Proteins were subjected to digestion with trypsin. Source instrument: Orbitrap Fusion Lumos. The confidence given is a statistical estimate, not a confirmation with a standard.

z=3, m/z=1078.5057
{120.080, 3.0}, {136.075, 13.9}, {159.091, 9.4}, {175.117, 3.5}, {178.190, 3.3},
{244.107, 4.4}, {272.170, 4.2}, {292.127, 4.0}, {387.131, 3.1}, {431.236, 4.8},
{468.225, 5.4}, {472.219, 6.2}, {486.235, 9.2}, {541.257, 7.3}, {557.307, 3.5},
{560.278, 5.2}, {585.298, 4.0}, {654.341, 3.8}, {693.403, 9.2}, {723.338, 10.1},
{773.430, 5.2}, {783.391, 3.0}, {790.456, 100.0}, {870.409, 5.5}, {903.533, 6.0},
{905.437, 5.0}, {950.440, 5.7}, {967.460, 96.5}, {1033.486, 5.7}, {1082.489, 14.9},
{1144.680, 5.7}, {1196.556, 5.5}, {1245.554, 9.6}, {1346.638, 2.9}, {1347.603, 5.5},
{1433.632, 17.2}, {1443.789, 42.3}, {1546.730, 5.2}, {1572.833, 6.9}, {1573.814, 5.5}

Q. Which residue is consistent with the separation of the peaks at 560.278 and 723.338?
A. Delta = 163.060; match: tyrosine (Y) (residue mass 163.063).

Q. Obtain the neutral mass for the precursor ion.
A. 3232.495 Da. Working: subtract the proton mass 1.00728 from the m/z, then multiply by 3.

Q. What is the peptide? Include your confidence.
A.
- DKELQQYQYYSAGLLSTYDPFYEQQR 99%

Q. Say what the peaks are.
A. 175.117 y_1 | 431.236 y_3 | 560.278 y_4 | 723.338 y_5 | 870.409 y_6 | 967.460 y_7 | 1082.489 y_8 | 1245.554 y_9 | 1433.632 y_11 | 905.437 b_7 | 1033.486 b_8 | 1196.556 b_9 | 950.440 y_7-NH3 | 292.127 int(QY) | 120.080 immonium F | 136.075 immonium Y